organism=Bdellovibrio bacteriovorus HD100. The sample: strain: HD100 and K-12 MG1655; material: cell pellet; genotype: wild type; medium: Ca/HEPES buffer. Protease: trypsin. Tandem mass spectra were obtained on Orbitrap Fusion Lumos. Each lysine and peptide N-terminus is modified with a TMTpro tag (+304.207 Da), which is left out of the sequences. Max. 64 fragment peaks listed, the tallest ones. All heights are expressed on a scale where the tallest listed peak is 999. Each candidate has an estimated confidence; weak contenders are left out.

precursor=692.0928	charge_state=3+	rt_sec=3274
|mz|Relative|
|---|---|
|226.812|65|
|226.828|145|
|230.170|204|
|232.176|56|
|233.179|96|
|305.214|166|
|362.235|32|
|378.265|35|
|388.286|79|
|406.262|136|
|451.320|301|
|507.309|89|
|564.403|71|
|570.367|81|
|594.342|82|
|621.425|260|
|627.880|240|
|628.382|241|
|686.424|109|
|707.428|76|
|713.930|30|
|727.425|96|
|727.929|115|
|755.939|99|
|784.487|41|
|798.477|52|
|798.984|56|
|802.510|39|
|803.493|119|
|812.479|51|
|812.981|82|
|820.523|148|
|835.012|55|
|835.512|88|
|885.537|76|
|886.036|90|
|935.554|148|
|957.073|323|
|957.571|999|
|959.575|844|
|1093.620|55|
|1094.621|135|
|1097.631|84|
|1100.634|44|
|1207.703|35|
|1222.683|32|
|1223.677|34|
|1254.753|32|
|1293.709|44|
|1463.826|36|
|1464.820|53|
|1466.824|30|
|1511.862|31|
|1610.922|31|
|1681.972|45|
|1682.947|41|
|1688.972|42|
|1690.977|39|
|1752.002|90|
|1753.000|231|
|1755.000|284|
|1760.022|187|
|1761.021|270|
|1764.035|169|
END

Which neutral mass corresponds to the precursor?
2073.257 Da, obtained as 3 × (m/z − 1.00728).

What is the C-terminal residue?
K = lysine.

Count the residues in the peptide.
11 residues long.

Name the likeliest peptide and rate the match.
TTSLKDQAGLK - 99%

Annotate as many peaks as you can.
tag ion 305.214, a1 378.265, b1 406.262, y1 451.320, b2 507.309, y2 564.403, b5 2+ 570.367, b3 594.342, y3 621.425, b6 2+ 627.880, b6 2+ iso1 628.382, parent-NH3 3+ 686.424, b4 707.428, b8 2+ 727.425, b8 2+ iso1 727.929, b9 2+ 755.939, y9 2+ 784.487, y5-NH3 803.493, b10 2+ 812.479, b10 2+ iso1 812.981, y5 820.523, y10 2+ 835.012, y10 2+ iso1 835.512, y6 935.554, b6 1254.753

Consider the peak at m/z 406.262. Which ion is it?
It is b1 at m/z 406.262: the first residue (T), charge 1+.

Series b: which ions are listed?
b1, b2, b3, b4, b5, b6, b8, b9 and b10.

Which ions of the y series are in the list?
y1, y2, y3, y5, y6, y9 and y10.